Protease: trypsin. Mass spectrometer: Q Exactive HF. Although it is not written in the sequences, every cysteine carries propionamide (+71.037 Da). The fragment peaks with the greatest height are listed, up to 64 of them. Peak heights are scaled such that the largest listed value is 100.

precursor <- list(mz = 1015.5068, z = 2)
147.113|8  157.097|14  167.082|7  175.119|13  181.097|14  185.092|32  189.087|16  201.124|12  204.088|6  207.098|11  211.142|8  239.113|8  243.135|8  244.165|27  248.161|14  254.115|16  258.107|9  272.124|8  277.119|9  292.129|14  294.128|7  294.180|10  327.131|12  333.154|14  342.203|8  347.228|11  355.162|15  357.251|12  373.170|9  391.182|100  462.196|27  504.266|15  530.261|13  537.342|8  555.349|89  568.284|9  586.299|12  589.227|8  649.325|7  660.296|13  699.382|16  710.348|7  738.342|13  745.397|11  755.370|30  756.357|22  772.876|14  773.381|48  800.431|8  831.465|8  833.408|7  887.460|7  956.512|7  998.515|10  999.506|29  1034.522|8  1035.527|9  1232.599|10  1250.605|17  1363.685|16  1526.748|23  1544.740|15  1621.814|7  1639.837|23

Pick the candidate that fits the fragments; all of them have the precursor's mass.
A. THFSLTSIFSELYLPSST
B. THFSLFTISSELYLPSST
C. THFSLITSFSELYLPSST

Select C (THFSLITSFSELYLPSST).

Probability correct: 99%
Fragment assignments: 189.087 -> y2-H2O | 207.098 -> y2 | 239.113 -> b2 | 254.115 -> internal PSS-H2O | 272.124 -> internal PSS | 294.128 -> y3 | 373.170 -> y4-H2O | 391.182 -> y4 | 504.266 -> y5 | 568.284 -> b5-H2O | 586.299 -> b5 | 649.325 -> y6-H2O | 699.382 -> b6 | 800.431 -> b7 | 887.460 -> b8 | 1034.522 -> b9 | 1035.527 -> b9 isotope | 1232.599 -> b11-H2O | 1250.605 -> b11 | 1363.685 -> b12 | 1526.748 -> b13 | 1621.814 -> b14-H2O | 1639.837 -> b14